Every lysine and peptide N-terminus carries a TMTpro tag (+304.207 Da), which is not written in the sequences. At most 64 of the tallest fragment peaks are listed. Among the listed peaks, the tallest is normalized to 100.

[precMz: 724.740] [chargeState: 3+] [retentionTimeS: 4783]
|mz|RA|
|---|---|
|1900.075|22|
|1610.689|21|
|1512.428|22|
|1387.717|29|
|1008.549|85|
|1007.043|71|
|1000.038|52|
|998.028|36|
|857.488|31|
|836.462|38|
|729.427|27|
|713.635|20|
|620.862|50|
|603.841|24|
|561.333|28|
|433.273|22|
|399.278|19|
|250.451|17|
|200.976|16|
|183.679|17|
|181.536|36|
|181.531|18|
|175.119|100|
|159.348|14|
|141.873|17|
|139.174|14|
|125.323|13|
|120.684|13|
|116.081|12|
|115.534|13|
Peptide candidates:
1) QQIEEQRVQVQVVER (probable)
Elemental formula: C86[13C]7H159N27[15N]2O30 | Bonds covered: 6 of 14 | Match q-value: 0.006 | Protein: Flotillin-1 (Flot1, O08917) | Observed mass: 2171.198 Da | Order not shown by the fragments: I3-E5, Q6-V8, V10-E14
Ion assignments:
y1	175.119
y10^2+	620.862
y7	857.488
b2	561.333
y6	729.427
b1	433.273

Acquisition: Sample origin: Mus musculus. Recorded for this sample: strain: Ts65Dn x B6C3F1 offspring; material: cerebral cortex synaptic fraction; extract: Triton-insoluble synaptic fraction. The proteins had been digested by trypsin. Data were collected on Orbitrap Fusion.